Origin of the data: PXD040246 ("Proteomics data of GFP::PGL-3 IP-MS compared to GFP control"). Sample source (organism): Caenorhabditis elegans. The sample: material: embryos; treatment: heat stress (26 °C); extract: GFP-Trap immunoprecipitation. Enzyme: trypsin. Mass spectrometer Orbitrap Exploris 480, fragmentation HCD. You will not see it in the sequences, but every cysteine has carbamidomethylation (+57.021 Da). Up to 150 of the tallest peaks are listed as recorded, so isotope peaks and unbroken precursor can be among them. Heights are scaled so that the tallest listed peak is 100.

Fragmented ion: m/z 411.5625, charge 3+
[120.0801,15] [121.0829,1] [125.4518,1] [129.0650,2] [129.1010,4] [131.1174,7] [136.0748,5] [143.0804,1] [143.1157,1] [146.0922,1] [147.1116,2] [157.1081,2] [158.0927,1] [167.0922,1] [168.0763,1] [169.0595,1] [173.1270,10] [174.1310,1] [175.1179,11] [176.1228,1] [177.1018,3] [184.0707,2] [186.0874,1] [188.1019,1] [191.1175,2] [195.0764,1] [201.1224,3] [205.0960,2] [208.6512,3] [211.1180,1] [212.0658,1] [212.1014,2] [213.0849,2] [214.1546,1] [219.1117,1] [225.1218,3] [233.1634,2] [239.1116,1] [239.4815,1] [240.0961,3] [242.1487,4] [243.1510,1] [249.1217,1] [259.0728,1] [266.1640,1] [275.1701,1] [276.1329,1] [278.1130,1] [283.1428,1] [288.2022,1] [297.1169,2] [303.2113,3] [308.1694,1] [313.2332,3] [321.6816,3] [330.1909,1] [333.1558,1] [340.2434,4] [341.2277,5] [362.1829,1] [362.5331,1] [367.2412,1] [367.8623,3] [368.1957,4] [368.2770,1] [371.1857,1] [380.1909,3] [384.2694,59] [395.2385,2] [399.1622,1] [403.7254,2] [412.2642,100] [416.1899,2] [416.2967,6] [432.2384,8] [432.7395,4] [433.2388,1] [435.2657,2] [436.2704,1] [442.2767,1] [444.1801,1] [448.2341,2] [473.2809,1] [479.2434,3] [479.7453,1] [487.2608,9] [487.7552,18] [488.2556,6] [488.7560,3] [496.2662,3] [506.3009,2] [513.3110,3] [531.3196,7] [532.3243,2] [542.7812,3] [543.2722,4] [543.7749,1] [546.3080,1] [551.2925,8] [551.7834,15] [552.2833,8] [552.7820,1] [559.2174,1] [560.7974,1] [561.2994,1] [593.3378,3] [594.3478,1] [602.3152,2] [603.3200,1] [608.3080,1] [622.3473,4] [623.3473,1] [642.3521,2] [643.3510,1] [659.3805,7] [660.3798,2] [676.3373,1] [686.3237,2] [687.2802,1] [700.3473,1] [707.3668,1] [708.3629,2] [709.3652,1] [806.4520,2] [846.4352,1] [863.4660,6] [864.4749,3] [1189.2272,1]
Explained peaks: 175.1179 = y_1 +R; 303.2113 = y_2 +K; 416.2967 = y_3 +L; 208.6512 = y_3 2+; 531.3196 = y_4 +D; 266.1640 = y_4 2+; 659.3805 = y_5 +Q; 330.1909 = y_5 2+; 806.4520 = y_6 +F; 403.7254 = y_6 2+; 863.4660 = y_7 +G; 432.2384 = y_7 2+; 496.2662 = y_8 2+ +Q; 242.1487 = b_2 +IQ; 157.1081 = y_1-H2O; 158.0927 = y_1-NH3; 513.3110 = y_4-H2O; 642.3521 = y_5-NH3; 321.6816 = y_5-NH3 2+; 846.4352 = y_7-NH3; 487.2608 = y_8-H2O 2+; 487.7552 = y_8-NH3 2+; 551.2925 = y_9-H2O 2+; 551.7834 = y_9-NH3 2+; 225.1218 = b_2-NH3; 214.1546 = a_2; 177.1018 = int(GF-CO); 186.0874 = int(QG); 205.0960 = int(GF); 276.1329 = int(FQ); 333.1558 = int(QGF); 120.0801 = F immonium; 121.0829 = F immonium 13C; 176.1228 = y_1 13C; 243.1510 = b_2 13C; 432.7395 = y_7 2+ 13C; 433.2388 = y_7 2+ 13C2; 488.2556 = y_8-NH3 2+ 13C; 488.7560 = y_8-NH3 2+ 13C2; 532.3243 = y_4 13C; 552.2833 = y_9-NH3 2+ 13C; 552.7820 = y_9-NH3 2+ 13C2; 643.3510 = y_5-NH3 13C; 660.3798 = y_5 13C; 864.4749 = y_7 13C
Possible sequences:
1. IQQGFQDLKR: 0.99
Chemical formula: C54H89N17O16; Monoisotopic mass: 1231.6673 Da; Precursor error: -1.3 ppm; Cleavages seen: 8 of 9; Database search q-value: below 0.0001; From protein: Pre-mRNA-processing factor 6 (prp-6, Q9GRZ2); Precursor neutral mass: 1231.666 Da